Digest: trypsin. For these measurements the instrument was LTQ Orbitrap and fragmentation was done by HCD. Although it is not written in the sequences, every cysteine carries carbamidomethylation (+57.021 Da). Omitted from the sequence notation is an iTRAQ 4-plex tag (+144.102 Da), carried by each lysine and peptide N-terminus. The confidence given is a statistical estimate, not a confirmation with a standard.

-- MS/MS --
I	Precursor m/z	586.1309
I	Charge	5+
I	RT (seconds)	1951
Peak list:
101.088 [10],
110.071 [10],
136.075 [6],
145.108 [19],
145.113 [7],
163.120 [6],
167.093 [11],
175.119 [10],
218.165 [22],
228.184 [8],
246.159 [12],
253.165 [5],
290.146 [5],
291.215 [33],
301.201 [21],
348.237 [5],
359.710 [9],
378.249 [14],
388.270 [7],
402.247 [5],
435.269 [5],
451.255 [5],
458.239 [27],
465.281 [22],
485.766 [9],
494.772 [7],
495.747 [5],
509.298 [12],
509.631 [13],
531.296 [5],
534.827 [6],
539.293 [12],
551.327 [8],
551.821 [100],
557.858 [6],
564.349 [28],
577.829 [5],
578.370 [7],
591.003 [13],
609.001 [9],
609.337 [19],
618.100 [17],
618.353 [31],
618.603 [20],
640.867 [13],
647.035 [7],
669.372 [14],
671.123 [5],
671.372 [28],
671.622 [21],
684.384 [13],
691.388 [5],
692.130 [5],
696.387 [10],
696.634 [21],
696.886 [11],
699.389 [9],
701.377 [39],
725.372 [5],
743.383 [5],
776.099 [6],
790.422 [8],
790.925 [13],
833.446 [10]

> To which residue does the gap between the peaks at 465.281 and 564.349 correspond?
The residue mass of valine (V) is 99.068, which matches the gap of 99.068.

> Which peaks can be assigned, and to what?
291.22  y1
378.25  y2
465.28  y3
564.35  y4
833.45  y7
551.82  y9^2+
609.34  y10^2+
701.38  y12^2+
591.00  y14^3+
647.04  y16^3+
246.16  b1
458.24  b3
451.26  b6^2+
494.77  b7^2+
509.30  b11^3+
609.00  b14^3+
485.77  b7-18^2+
218.17  a1
669.37  internal-PKPSD
743.38  internal-PDGNKS
509.63  b11^3+ iso1

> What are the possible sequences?
TPDGNKSPAPKPSDLRPGDVSSK [0.99]

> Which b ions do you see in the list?
b1, b3, b6, b7, b11 and b14.